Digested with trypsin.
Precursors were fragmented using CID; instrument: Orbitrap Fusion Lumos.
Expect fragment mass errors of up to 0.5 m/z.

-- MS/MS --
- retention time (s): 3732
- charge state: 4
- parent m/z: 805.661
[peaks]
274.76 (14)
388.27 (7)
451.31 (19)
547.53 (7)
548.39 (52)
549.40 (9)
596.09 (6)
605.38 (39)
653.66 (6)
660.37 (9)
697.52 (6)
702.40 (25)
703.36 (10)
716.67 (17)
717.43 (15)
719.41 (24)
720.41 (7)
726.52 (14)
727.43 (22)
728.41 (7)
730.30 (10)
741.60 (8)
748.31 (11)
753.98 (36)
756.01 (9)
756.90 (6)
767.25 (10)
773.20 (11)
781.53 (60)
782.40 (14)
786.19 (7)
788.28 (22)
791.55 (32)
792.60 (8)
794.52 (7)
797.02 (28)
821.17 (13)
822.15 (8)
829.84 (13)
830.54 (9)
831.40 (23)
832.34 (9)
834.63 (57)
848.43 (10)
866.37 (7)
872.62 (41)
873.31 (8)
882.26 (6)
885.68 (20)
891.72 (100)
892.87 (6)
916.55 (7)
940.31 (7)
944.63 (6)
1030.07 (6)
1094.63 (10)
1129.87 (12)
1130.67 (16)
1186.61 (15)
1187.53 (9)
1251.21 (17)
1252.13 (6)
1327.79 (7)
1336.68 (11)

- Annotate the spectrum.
  274.76 y2²⁺, 451.31 y1, 548.39 y2, 549.40 y2+i, 596.09 b8²⁺, 605.38 y3, 660.37 b9²⁺, 702.40 y4-NH3, 703.36 y4-NH3+i, 719.41 y4, 720.41 y4+i, 730.30 b17³⁺ or a7, 753.98 b18³⁺, 781.53 y12²⁺ or b11²⁺, 791.55 b19³⁺, 829.84 y13²⁺ or b12²⁺, 831.40 y5-NH3, 832.34 y5-NH3+i, 834.63 b20³⁺, 848.43 y5, 872.62 b21³⁺, 891.72 b22³⁺, 944.63 y6-NH3, 1030.07 b16²⁺, 1094.63 b17²⁺, 1129.87 b18²⁺, 1186.61 b19²⁺, 1251.21 b20²⁺, 1327.79 b22-H2O²⁺, 1336.68 b22²⁺

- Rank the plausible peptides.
  THTDSSEK[+304.2071]ELEPEAAEEALENGPK[+304.2071] (confident, 99%)

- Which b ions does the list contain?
  b8, b9, b16, b17, b18, b19, b20, b21 and b22.

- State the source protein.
  Golgi resident protein GCP60 (ACBD3, Q9H3P7), residues 340 to 363.

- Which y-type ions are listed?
  y1, y2, y3, y4 and y5.

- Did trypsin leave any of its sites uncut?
  The missed-cleavage count is 1, with no cut after K8.